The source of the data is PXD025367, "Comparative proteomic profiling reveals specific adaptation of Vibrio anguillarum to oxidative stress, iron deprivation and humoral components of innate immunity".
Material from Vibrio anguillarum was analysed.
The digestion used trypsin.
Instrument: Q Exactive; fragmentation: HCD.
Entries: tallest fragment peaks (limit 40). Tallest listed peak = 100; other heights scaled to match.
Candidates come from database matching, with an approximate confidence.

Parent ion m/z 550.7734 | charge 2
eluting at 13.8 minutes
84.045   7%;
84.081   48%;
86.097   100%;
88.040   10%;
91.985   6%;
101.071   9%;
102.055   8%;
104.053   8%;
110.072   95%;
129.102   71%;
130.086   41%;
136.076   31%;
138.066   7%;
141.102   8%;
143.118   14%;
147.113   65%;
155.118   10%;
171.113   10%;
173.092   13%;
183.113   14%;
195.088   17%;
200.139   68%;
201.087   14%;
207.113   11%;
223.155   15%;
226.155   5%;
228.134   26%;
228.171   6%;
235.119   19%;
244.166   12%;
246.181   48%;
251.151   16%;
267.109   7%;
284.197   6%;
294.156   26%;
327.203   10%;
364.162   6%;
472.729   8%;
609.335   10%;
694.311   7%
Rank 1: VGHLDMSDVK [very high, 99%]
Mods: none; Chemical formula: C46H77N13O16S; Share of listed intensity explained: 64%; Residues the ladder does not order: V1-G2, D5-D8
Explained peaks: 86.097: imm(L/I), 110.072: imm(H), 129.102: a2, 147.113: y1, 84.081: imm(K-NH3), 246.181: y2, 130.086: y1-NH3, 294.156: b3, 195.088: internal GH, 251.151: internal HL, 223.155: internal HL-CO, 88.040: imm(D), 472.729: y8^2, 104.053: imm(M), 694.311: y6, 228.171: y2-H2O